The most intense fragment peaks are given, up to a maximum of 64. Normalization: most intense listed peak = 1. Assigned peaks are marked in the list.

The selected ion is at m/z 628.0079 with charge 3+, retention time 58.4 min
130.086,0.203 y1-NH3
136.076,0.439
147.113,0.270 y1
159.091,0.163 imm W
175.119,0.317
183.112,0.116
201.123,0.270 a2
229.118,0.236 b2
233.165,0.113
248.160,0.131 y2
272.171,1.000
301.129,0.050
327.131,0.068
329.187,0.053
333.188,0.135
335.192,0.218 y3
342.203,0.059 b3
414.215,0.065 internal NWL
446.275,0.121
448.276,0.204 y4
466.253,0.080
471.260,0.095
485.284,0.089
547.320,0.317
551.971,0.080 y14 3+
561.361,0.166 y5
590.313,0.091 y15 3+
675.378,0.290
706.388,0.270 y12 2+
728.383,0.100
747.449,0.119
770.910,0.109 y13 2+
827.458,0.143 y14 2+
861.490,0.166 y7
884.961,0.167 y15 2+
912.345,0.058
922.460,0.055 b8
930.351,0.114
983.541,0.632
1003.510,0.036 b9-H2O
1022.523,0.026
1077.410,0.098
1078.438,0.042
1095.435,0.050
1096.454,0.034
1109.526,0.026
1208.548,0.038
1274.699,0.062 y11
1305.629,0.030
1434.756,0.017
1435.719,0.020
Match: LDIEHGEKVNWLLSTK
Certainty: confident
Lower-ranked matches: n/a
Mods: none
Formula: C85H136N22O26
Theoretical neutral mass: 1880.9996 Da
Mass error: +1.2 ppm
Intensity explained: 40%
Backbone bonds with an ion: 12 of 15
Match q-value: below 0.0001
Protein: WD repeat-containing protein 53 (Wdr53, Q9DB94)
Protein positions: 319-334
Protein's organism: Mus musculus

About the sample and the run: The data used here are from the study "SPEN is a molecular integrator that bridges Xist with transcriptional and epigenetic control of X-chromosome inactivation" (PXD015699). Species: Mus musculus. Sample details: material: nuclear extract; extract: GFP-trap immunoprecipitate. Protein digestion was performed with trypsin. Fragmentation: HCD; instrument: Q Exactive HF-X.